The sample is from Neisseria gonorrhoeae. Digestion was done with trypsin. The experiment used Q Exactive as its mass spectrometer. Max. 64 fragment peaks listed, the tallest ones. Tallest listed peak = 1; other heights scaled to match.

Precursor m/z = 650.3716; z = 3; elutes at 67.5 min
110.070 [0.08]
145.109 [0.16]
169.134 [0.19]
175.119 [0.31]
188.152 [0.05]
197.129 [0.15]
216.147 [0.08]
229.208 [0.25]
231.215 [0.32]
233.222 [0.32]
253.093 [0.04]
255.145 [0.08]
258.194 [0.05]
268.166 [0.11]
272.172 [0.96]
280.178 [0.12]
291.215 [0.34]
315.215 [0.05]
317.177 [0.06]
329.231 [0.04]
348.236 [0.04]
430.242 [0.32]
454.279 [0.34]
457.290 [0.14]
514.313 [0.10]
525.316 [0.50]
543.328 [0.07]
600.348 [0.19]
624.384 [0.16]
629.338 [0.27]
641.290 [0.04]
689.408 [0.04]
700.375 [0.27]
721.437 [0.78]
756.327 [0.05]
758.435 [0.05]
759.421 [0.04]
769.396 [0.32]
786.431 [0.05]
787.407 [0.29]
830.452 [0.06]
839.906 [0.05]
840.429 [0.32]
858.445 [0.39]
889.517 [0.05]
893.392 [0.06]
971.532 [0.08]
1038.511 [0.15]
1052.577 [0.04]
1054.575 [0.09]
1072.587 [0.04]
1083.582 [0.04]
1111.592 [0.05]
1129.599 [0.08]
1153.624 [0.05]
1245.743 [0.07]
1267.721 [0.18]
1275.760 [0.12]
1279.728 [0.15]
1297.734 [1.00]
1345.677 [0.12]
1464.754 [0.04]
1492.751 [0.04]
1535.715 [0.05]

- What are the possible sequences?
  [iTRAQ4plex]-IAQGN[Deamidated]ASALTGVPVAYK[iTRAQ4plex]
Conf.: 0.99

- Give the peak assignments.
  cleaved tag 145.109
int. VP-CO 169.134
int. VP 197.129
b1 258.194
int. PVA 268.166
y1 291.215
b2 329.231
y2 454.279
b3 457.290
b4 514.313
y3 525.316
y4 624.384
b5 629.338
b6 700.375
y5 721.437
b7-H2O 769.396
b7 787.407
a8 830.452
b8-H2O 840.429
b8 858.445
b9 971.532
b10-H2O 1054.575
b10 1072.587
b11-H2O 1111.592
b11 1129.599

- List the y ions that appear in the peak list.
  y1, y2, y3, y4 and y5.

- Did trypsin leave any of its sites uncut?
  It has none.